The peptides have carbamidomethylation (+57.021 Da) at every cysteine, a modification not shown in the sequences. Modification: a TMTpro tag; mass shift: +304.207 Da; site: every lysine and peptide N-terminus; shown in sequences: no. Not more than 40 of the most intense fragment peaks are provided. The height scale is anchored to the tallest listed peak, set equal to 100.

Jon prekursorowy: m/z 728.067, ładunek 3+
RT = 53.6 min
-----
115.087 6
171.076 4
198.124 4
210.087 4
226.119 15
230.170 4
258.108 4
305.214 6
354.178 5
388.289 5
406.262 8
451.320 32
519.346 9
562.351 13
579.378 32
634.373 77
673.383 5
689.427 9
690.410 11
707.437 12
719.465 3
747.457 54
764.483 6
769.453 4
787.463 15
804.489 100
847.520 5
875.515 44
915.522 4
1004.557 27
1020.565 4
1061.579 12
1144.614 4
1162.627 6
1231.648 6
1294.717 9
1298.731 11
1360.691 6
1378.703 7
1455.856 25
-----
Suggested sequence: TLDLQEGTSEPQQK, probability 99%
Elemental formula: C81[13C]14H158N20[15N]4O33; Calculated mass: 2181.1774 Da; Cleavages seen: 12 of 13; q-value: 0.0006; Protein: SPARC-like protein 1 (Sparcl1, P24054); Location: 107-120; Order not fixed by the main ion series: S9-E10
Peak annotations:
451.320: y1
579.378: y2
707.437: y3
804.489: y4
1020.565: y6
406.262: b1
519.346: b2
634.373: b3
747.457: b4
875.515: b5
1004.557: b6
1061.579: b7
1162.627: b8
1378.703: b10
562.351: y2-NH3
689.427: y3-H2O
690.410: y3-NH3
787.463: y4-NH3
915.522: y5-H2O
1144.614: b8-H2O
1231.648: b9-H2O
1360.691: b10-H2O
719.465: a4
847.520: a5
198.124: internal PQ-CO
226.119: internal PQ
258.108: internal QE
354.178: internal PQQ
305.214: cleaved tag

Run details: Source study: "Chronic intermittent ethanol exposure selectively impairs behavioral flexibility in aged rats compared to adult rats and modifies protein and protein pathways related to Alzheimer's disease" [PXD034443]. The sample analysed here came from Rattus norvegicus. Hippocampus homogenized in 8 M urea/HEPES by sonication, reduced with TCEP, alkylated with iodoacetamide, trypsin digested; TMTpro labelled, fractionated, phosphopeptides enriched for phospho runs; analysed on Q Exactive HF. Experimental condition: material: hippocampus; time: aged (70 weeks old at start); tmt mix: ethanol gavage and water gavage rats; fraction: 19. Protein digestion was performed with trypsin. The data come from Q Exactive HF.